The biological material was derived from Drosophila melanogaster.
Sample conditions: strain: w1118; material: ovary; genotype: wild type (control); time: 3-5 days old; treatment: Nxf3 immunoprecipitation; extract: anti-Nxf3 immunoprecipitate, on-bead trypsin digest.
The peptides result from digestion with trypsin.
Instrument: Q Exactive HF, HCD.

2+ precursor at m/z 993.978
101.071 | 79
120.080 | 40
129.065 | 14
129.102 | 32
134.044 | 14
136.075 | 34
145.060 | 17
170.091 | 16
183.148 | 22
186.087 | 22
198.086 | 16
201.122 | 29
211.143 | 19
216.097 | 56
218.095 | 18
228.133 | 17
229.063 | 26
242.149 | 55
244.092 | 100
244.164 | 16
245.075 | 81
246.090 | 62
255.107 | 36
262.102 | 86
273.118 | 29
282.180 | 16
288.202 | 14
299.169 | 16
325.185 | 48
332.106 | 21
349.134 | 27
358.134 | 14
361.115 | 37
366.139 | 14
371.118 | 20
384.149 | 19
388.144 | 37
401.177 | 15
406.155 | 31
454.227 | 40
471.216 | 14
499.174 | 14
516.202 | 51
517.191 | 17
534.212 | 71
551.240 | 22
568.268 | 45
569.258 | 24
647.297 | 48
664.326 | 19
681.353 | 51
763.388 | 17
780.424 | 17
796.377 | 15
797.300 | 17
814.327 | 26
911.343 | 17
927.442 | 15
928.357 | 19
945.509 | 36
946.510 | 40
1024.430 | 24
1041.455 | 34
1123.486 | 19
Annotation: 101.071 is immonium Q; 134.044 is y1; 145.060 is internal-GS; 183.148 is internal-PL-28; 186.087 is internal-QG; 198.086 is internal-SQ-18; 201.122 is internal-SL; 211.143 is internal-PL; 216.097 is internal-SQ; 218.095 is a2; 228.133 is internal-LN; 229.063 is b2-17; 242.149 is internal-LQ; 244.092 is y2-18; 245.075 is y2-17; 246.090 is b2; 255.107 is internal-QGS-18; 262.102 is y2; 273.118 is internal-QGS; 299.169 is internal-LQG; 325.185 is internal-PLN; 332.106 is y3-17; 349.134 is y3; 358.134 is internal-NEN; 361.115 is b3; 388.144 is y4-18; 401.177 is internal-QGSQ; 406.155 is y4; 454.227 is internal-PLNE; 471.216 is internal-LNEN; 516.202 is y5-18; 517.191 is y5-17; 534.212 is y5; 568.268 is internal-PLNEN; 647.297 is y6; 681.353 is internal-PLNENI; 814.327 is b7; 911.343 is b8-17; 1024.430 is b9-17; 1041.455 is b9
Proposed peptide: NMDPLNENIVSLLQGSQD [0.99]
Molecular formula: C82H135N23O32S
Calculated mass: 1985.9364 Da
Share of listed intensity explained: 74%
Neutral mass: 1985.941 Da
Cleavage: one end was not made by the enzyme
Residues the ladder does not order: N1-M2, P4-E7, N8-I9, V10-L12